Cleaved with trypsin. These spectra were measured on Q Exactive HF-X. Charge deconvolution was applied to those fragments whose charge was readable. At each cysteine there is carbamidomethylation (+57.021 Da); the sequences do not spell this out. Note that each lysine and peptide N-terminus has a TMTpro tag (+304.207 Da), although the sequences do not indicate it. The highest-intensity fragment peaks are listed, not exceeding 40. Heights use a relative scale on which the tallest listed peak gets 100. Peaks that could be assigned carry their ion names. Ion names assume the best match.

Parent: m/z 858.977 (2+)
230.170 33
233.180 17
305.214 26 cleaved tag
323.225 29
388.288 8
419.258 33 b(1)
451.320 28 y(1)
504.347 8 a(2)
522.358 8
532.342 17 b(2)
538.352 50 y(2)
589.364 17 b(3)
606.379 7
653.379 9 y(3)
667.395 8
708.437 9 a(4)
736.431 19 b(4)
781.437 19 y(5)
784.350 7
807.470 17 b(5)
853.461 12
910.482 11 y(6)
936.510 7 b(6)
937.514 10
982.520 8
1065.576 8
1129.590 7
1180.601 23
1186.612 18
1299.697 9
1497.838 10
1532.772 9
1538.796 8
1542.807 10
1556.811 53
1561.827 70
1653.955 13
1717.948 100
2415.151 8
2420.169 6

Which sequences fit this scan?
NLGFAEGADSK [firm]

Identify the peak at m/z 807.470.
The m/z 807.470 peak is b(5), meaning the first 5 residues (NLGFA), charge 1+.

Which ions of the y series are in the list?
y1, y2, y3, y5 and y6.

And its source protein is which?
Complement factor I-like (LOC103056264, A0A9F2R709), residues 152 to 162.